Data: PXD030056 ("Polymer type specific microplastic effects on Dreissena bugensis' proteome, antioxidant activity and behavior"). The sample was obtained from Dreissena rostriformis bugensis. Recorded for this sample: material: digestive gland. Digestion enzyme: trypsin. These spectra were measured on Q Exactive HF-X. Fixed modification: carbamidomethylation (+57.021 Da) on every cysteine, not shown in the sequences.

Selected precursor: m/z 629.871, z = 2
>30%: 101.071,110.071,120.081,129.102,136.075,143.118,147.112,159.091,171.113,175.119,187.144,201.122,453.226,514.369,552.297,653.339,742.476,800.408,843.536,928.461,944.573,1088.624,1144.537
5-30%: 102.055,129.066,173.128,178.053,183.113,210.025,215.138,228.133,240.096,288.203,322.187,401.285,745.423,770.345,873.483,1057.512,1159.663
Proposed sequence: VAGSTTIDILLR
Chance of being right: 99%
Monoisotopic mass: 1257.7293 Da; Explained intensity: 40%; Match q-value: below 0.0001; Protein: Calcium uniporter protein (DPMN_035706, A0A9D4RN81); Order not shown by the fragments: I7-D8
Identified fragments: 143.118: a2; 171.113: b2; 175.119: y1; 228.133: b3; 288.203: y2; 401.285: y3; 514.369: y4; 742.476: y6; 843.536: y7; 944.573: y8; 1088.624: y10; 1159.663: y11
Probably mixed in: ISEQFTVMFR/2 at m/z 629.32, with 201.122: b2; 322.187: y2; 453.226: y3; 552.297: y4; 653.339: y5; 800.408: y6; 928.461: y7; 1057.512: y8; 1144.537: y9